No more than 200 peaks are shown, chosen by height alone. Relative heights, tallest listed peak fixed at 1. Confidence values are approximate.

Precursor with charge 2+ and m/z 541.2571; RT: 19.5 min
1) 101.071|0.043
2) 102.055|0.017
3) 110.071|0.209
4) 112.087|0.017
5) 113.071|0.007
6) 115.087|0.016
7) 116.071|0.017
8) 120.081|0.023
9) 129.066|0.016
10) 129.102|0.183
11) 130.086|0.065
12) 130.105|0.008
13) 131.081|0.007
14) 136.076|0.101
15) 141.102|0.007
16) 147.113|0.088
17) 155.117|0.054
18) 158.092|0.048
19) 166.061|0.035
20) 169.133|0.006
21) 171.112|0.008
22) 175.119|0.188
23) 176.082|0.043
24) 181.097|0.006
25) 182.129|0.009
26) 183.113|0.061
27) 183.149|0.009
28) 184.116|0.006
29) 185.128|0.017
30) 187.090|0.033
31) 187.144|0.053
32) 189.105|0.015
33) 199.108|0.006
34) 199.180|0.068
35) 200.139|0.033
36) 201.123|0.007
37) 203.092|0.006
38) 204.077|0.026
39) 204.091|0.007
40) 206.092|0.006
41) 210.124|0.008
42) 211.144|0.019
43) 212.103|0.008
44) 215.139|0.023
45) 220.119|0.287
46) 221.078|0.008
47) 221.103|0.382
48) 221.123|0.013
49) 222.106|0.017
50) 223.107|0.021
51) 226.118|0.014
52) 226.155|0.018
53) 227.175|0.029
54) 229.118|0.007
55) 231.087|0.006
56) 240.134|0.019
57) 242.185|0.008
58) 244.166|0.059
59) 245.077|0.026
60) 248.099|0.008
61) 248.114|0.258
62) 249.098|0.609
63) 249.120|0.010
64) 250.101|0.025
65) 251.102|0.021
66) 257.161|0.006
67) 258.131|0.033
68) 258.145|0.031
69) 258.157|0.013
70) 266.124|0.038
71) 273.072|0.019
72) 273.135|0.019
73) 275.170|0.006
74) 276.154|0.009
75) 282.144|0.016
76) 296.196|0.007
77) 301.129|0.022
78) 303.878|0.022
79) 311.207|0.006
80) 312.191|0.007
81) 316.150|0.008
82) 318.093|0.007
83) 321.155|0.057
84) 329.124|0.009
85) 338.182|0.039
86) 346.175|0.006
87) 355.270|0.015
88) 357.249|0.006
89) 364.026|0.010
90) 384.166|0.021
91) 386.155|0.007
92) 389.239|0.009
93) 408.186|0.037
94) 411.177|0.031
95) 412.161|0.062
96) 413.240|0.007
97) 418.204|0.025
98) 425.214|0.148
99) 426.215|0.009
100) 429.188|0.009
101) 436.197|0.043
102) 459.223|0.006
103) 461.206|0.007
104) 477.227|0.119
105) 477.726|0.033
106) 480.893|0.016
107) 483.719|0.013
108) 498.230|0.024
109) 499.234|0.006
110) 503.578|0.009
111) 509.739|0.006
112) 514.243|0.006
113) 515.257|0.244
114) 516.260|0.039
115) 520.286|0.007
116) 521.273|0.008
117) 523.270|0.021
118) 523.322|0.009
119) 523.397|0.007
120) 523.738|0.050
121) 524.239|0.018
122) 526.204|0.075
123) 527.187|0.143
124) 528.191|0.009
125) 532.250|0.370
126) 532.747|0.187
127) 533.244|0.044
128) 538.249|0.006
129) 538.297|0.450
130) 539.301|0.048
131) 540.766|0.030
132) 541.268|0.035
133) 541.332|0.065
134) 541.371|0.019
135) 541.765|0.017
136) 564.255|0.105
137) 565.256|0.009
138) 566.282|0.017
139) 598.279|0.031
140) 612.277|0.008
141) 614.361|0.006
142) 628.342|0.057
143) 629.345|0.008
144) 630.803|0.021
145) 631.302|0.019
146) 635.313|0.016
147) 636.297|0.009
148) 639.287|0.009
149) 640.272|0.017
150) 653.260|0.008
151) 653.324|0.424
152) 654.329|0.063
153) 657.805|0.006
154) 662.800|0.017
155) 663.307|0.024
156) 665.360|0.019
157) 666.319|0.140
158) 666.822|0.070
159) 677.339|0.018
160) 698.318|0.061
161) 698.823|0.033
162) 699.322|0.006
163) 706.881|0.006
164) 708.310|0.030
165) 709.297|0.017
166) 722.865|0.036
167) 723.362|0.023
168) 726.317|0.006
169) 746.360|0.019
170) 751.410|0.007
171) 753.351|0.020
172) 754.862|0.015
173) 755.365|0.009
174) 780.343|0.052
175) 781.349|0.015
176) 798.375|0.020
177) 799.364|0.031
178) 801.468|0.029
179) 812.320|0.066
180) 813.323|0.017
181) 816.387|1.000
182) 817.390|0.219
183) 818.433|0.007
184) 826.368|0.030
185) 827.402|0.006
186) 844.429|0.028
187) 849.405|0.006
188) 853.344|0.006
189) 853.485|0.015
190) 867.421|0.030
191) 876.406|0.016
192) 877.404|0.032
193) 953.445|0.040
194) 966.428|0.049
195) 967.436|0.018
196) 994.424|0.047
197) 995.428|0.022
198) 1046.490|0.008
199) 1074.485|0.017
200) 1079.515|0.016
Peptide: QHYDLSYR, 99%
Formula: C48H68N14O15
Theoretical neutral mass: 1080.4989 Da
Error: +0.7 ppm
Intensity explained: 56%
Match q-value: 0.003
From protein: Myomesin-1 (MYOM1, P52179)
What each peak is: 175.119 (y1) | 338.182 (y2) | 425.214 (y3) | 538.297 (y4) | 653.324 (y5) | 816.387 (y6) | 953.445 (y7) | 477.227 (y7^2+) | 266.124 (b2) | 429.188 (b3) | 158.092 (y1-NH3) | 321.155 (y2-NH3) | 408.186 (y3-NH3) | 520.286 (y4-H2O) | 521.273 (y4-NH3) | 635.313 (y5-H2O) | 636.297 (y5-NH3) | 798.375 (y6-H2O) | 799.364 (y6-NH3) | 248.114 (b2-H2O) | 249.098 (b2-NH3) | 411.177 (b3-H2O) | 412.161 (b3-NH3) | 526.204 (b4-H2O) | 527.187 (b4-NH3) | 639.287 (b5-H2O) | 640.272 (b5-NH3) | 726.317 (b6-H2O) | 101.071 (a1) | 532.250 (p-H2O^2+) | 183.113 (LS-H2O internal) | 201.123 (LS internal) | 223.107 (SY-CO internal) | 229.118 (DL internal) | 251.102 (SY internal) | 273.135 (HY-CO internal) | 301.129 (HY internal) | 316.150 (DLS internal) | 110.071 (immonium H) | 112.087 (immonium R-NH3) | 136.076 (immonium Y) | 184.116 (LS-H2O internal iso1) | 249.120 (b2-H2O iso1) | 250.101 (b2-NH3 iso1) | 426.215 (y3 iso1) | 477.726 (y7^2+ iso1) | 528.191 (b4-NH3 iso1) | 532.747 (p-H2O^2+ iso1) | 539.301 (y4 iso1) | 654.329 (y5 iso1) | 817.390 (y6 iso1)

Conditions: The sample was taken from Homo sapiens. Recorded for this sample: material: right atrium biopsy; clinical group: mitral valve regurgitation; fraction: 1. The protease here was trypsin. The measurements used Q Exactive as the mass spectrometer and HCD for fragmentation.